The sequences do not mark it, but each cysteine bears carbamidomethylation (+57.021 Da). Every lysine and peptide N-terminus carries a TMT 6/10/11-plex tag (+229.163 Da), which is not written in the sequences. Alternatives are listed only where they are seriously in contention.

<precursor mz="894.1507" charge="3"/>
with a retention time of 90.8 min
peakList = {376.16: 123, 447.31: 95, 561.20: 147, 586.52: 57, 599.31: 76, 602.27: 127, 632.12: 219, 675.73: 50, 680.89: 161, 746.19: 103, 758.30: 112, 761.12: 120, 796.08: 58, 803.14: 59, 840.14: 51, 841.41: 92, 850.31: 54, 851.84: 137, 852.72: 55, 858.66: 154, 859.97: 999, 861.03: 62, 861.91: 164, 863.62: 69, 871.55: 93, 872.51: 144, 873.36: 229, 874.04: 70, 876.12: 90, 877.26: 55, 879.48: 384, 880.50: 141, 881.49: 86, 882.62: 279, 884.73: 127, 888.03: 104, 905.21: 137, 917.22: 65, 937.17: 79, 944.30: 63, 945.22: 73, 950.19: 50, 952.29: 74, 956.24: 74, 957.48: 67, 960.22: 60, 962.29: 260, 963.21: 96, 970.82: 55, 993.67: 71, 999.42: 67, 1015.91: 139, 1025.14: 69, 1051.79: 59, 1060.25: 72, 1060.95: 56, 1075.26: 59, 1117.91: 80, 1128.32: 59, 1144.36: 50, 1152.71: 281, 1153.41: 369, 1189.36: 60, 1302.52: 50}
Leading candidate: QMIGVLQESYLNLGGSEANAK (99%)
Mods: only the fixed ones
Formula: C111[13C]8H196N28[15N]2O37S
Bonds covered: 13 of 20
From protein: Transcription termination factor 2, mitochondrial (Mterf2, Q8BKY8)
Protein positions: 186-206
Protein's organism: Mus musculus
Peak assignments:
376.16 y1
447.31 y2
561.20 y3
632.12 y4
761.12 y5
962.29 y8
1189.36 y10
1302.52 y11
841.41 y14++
602.27 b3
758.30 b5
871.55 b6
999.42 b7
1128.32 b8
746.19 b11++
859.97 b13++
1025.14 b17++
1153.41 b20++
944.30 y8-H2O
945.22 y8-NH3
680.89 b10-H2O++
879.48 b14-H2O++
1015.91 b17-H2O++
905.21 y7 or y15++
963.21 y8 isotope

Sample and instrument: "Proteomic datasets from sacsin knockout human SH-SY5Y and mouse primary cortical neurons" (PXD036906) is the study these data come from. Material from Mus musculus was analysed. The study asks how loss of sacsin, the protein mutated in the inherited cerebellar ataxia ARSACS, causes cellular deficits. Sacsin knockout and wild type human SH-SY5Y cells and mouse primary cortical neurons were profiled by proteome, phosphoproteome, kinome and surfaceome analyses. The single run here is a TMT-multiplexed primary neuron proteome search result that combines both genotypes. Protein cleavage by trypsin. These are CID spectra. MS2 resolution: low (0.5 m/z tolerance).